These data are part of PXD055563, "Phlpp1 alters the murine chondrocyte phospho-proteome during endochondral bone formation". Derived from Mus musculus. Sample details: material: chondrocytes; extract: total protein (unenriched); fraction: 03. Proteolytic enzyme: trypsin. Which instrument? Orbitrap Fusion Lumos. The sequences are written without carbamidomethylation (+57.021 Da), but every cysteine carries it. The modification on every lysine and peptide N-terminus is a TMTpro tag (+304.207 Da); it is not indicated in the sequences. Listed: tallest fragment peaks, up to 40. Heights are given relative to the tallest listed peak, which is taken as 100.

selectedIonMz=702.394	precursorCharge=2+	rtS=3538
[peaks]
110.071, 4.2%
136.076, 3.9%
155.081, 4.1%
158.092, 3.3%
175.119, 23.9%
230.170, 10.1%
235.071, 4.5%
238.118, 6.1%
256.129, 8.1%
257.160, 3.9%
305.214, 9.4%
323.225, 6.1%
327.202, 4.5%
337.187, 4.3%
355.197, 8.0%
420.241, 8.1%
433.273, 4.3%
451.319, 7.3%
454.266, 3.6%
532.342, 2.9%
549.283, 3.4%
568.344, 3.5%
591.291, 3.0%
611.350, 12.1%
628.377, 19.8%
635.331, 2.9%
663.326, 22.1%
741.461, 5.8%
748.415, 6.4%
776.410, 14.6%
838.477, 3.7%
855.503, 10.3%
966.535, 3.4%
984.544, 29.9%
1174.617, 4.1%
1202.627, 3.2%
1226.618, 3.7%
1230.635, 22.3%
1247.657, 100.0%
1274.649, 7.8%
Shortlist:
* DENIPGTVVR	99%
Chemical formula: C54[13C]7H103N15[15N]2O20; Calculated monoisotopic mass: 1402.7741 Da; Backbone bonds with an ion: 5 of 9; Protein: Probable phospholipid-transporting ATPase IIB (Atp9b, P98195); Taxon: Mus musculus; Stretches of unproven order: P5-V9
Peak identities:
- y1, 175.119
- y6, 628.377
- y7, 741.461
- y8, 855.503
- y9, 984.544
- b1, 420.241
- b2, 549.283
- b3, 663.326
- b4, 776.410
- y1-NH3, 158.092
- y2-NH3, 257.160
- y6-NH3, 611.350
- y8-NH3, 838.477
- y9-H2O, 966.535
- a3, 635.331
- a4, 748.415
- internal PG, 155.081
- internal PGT-H2O, 238.118
- internal PGT, 256.129
- internal PGTV, 355.197
- internal PGTVV, 454.266
- tag ion, 305.214